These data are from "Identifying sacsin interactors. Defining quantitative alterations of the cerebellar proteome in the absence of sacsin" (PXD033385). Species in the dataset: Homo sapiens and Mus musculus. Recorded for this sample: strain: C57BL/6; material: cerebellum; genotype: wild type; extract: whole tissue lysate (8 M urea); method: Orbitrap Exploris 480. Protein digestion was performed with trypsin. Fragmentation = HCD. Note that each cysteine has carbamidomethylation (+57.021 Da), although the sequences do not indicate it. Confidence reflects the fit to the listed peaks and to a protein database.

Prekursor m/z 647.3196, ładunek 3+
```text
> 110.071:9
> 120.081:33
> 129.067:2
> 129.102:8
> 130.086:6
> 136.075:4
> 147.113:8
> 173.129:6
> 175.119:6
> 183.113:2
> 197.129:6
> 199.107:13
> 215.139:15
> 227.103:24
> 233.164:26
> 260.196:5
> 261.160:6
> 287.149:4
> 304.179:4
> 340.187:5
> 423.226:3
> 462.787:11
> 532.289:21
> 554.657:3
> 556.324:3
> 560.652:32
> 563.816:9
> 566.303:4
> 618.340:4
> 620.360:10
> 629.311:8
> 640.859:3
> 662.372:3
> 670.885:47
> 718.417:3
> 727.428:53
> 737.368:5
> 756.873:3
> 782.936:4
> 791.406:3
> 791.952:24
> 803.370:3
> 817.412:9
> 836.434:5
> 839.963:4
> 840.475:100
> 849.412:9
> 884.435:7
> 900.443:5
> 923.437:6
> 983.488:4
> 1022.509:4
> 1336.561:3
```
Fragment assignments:
147.113  y1
260.196  y2
737.368  y6
884.435  y7
756.873  y12++
849.412  y14++
129.102  y1-H2O
130.086  y1-NH3
817.412  y14-CH4SO++
566.303  b5-H2O
215.139  a2
120.081  imm. F
Putative IDs:
1) ELNARPM(+15.99)EVFMCSVLK | more likely than not, 75%
2) ELNARPMEVFM(+15.99)CSVLK | less likely, 15%